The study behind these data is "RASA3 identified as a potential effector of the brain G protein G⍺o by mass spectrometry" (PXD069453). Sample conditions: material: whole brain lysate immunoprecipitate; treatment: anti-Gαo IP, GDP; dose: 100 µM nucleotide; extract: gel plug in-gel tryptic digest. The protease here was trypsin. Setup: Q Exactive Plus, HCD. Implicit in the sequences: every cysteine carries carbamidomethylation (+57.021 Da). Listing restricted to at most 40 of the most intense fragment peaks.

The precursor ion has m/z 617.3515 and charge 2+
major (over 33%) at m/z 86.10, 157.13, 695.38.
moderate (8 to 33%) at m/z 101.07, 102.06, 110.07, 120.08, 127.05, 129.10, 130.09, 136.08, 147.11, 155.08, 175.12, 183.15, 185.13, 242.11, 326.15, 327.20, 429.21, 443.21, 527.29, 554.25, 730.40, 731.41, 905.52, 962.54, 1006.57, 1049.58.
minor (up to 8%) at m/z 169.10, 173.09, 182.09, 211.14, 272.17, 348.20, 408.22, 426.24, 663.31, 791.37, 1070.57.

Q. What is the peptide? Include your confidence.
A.
1) AISGPLPAPASPR	firm, 99%

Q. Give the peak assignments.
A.
86.10,imm. L/I
155.08,int(GP)
157.13,a2
169.10,int(PA)
175.12,y1
183.15,int(PL-CO)
185.13,b2
211.14,int(PL)
242.11,int(SGP)
272.17,y2
348.20,y7++
408.22,b5-H2O
426.24,b5
527.29,y5
695.38,y7
905.52,y9
962.54,b11
1049.58,y11

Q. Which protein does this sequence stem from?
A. WAS/WASL-interacting protein family member 3 (Wipf3, P0C7L0), residues 151 to 163.

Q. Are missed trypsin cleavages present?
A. Missed cleavages: none.

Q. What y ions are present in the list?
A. y1, y2, y5, y7, y9 and y11.

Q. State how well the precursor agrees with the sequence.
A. The deviation from the calculated m/z of 617.3511 is +0.6 ppm.